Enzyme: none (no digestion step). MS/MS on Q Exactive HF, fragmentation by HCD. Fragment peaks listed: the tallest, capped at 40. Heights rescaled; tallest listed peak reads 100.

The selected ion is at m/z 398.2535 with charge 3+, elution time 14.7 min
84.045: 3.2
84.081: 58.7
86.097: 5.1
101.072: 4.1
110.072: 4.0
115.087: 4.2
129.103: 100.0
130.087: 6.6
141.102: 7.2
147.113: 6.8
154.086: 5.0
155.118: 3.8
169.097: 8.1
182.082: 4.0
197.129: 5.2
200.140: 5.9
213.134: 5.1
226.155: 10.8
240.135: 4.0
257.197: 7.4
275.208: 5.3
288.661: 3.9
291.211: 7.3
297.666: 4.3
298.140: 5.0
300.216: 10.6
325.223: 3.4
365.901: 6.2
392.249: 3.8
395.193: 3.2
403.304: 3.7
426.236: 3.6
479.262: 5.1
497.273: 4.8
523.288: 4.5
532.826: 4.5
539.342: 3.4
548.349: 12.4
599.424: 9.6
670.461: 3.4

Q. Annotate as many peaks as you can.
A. y1 at 147.113, y2 at 275.208, y3 at 403.304, y5 at 599.424, y5^2 at 300.216, y6 at 670.461, y10^2 at 548.349, y10^3 at 365.901, b4 at 395.193, b5 at 523.288, b6^2 at 297.666, y1-18 at 129.103, y1-17 at 130.087, y2-18 at 257.197, y10-18^2 at 539.342, b6-18^2 at 288.661, p-18^3 at 392.249, int. PAE at 298.140, int. PVK at 325.223, int. PAEK at 426.236, int. PAEKA at 497.273, imm. E-18 at 84.045, imm. K-17 at 84.081

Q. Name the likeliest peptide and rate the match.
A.
#1 PPAEKAPVKKK, 99%